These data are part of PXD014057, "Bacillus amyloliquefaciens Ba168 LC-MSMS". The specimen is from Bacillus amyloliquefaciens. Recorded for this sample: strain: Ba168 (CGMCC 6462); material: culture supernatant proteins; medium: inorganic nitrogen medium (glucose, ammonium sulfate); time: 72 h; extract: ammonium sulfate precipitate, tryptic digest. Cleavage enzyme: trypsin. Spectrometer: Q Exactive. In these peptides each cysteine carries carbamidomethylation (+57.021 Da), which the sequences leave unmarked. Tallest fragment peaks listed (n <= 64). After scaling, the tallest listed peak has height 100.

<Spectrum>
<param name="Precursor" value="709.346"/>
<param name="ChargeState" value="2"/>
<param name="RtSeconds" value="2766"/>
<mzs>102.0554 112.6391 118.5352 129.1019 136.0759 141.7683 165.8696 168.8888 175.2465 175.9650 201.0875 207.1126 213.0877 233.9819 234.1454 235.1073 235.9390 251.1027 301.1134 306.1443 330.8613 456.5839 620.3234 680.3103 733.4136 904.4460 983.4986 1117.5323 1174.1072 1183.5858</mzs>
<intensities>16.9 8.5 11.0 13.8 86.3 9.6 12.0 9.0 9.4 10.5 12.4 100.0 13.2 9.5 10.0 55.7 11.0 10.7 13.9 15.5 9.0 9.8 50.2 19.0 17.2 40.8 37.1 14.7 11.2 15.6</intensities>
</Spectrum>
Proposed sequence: AYAESYLGETVSK
ID confidence: very strong, 99%
Calculated mass: 1416.6773 Da; Share of listed intensity explained: 67%; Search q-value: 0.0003; Source protein: Chaperone protein DnaK (dnaK, A0AAP3YCW6); Protein positions: 99-111; Stretches of unproven order: A1-Y2, S5-Y6, G8-V11, S12-K13
Peak assignments: 207.1126 a2, 136.0759 Imm-Y, 235.1073 b2, 620.3234 y6, 983.4986 y9, 733.4136 y7, 102.0554 Imm-E, 1183.5858 y11, 306.1443 b3, 129.1019 y1-18, 201.0875 internal AE, 251.1027 internal SY, 234.1454 y2